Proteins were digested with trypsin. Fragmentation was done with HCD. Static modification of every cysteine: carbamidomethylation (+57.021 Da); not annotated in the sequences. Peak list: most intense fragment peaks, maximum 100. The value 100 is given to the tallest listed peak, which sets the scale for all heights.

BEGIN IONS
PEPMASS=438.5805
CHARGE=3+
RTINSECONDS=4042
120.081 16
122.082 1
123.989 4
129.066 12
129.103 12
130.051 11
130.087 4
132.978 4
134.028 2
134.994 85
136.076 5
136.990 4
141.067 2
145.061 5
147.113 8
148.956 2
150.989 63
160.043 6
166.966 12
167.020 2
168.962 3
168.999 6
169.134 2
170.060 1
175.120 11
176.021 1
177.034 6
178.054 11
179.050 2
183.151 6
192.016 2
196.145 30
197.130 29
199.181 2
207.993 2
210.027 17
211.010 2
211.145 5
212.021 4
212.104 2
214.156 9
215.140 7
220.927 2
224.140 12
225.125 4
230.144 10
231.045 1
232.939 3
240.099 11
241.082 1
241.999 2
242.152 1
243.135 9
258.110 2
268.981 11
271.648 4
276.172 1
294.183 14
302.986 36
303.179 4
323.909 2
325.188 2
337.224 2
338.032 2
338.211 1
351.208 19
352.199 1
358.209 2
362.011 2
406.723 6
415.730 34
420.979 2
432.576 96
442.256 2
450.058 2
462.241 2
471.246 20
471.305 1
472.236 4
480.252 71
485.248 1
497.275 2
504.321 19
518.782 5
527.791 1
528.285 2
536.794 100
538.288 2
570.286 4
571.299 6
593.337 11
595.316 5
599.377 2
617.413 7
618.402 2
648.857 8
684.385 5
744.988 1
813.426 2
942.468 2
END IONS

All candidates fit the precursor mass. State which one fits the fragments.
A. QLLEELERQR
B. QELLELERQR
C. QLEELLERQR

A

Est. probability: 0.99
Explained peaks: 175.12 -> y1; 303.18 -> y2; 230.14 -> y3^2; 351.21 -> y5^2; 415.73 -> y6^2; 480.25 -> y7^2; 536.79 -> y8^2; 593.34 -> y9^2; 242.15 -> b2; 442.26 -> y3-NH3; 571.30 -> y4-NH3; 684.39 -> y5-NH3; 813.43 -> y6-NH3; 406.72 -> y6-H2O^2; 942.47 -> y7-NH3; 471.25 -> y7-H2O^2; 527.79 -> y8-H2O^2; 528.29 -> y8-NH3^2; 224.14 -> b2-H2O; 225.13 -> b2-NH3; 337.22 -> b3-H2O; 338.21 -> b3-NH3; 595.32 -> b5-H2O; 497.28 -> b8-H2O^2; 214.16 -> a2; 432.58 -> precursor-H2O^3; 215.14 -> LE-CO internal; 243.14 -> LE internal